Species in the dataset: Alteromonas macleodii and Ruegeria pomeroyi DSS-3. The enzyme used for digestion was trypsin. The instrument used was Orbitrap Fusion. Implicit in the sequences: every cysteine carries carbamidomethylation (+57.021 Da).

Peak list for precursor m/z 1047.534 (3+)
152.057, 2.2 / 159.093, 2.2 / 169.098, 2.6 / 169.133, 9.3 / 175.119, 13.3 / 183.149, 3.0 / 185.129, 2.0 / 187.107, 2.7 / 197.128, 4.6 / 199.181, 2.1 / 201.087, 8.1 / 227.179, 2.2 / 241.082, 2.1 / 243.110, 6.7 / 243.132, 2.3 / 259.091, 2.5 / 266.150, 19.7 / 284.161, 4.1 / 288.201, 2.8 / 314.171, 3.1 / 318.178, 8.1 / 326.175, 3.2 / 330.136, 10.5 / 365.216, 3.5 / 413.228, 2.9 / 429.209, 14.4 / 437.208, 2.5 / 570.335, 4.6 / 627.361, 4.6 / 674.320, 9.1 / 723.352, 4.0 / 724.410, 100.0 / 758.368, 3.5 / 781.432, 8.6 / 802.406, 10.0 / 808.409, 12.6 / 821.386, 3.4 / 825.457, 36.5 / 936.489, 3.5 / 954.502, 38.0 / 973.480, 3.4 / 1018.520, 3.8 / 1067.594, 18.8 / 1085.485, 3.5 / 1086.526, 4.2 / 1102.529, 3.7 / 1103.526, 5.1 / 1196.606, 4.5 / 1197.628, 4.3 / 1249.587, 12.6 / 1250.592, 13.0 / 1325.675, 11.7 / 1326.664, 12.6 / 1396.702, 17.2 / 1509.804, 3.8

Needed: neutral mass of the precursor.
Result 3139.580 Da; calc: (m/z − 1.00728) × 3.

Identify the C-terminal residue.
Arginine, R.

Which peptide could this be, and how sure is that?
1. VSNQPLYNGEFPVSVLAEEIETPGPGQIR: 99%

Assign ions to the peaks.
| m/z | ion |
|---|---|
| 175.119 | y1 |
| 288.201 | y2 |
| 570.335 | y5 |
| 627.361 | y6 |
| 724.410 | y7 |
| 825.457 | y8 |
| 413.228 | y8 2+ |
| 954.502 | y9 |
| 1067.594 | y10 |
| 1196.606 | y11 |
| 1325.675 | y12 |
| 1396.702 | y13 |
| 1509.804 | y14 |
| 187.107 | b2 |
| 429.209 | b4 |
| 802.406 | b7 |
| 973.480 | b9 |
| 1102.529 | b10 |
| 1249.587 | b11 |
| 936.489 | y9-H2O |
| 169.098 | b2-H2O |
| 1085.485 | b10-NH3 |
| 169.133 | int PV-CO |
| 185.129 | int LA |
| 197.128 | int PV |
| 201.087 | int AE |
| 241.082 | int EE-H2O |
| 243.110 | int NQ |
| 243.132 | int EI |
| 259.091 | int EE |
| 266.150 | int PVS-H2O |
| 284.161 | int PVS |
| 314.171 | int LAE |
| 1103.526 | b10 isotope |
| 1250.592 | b11 isotope |

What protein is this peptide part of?
Oxidoreductase, molybdopterin-binding protein (SPO1845, Q5LSC3, Ruegeria pomeroyi), residues 364 to 392.

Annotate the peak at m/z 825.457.
What appears at m/z 825.457 is y8, namely the last 8 residues (TPGPGQIR), charge 1+.

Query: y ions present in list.
y1, y2, y5, y6, y7, y8, y9, y10, y11, y12, y13 and y14.

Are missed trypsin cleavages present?
No site was missed.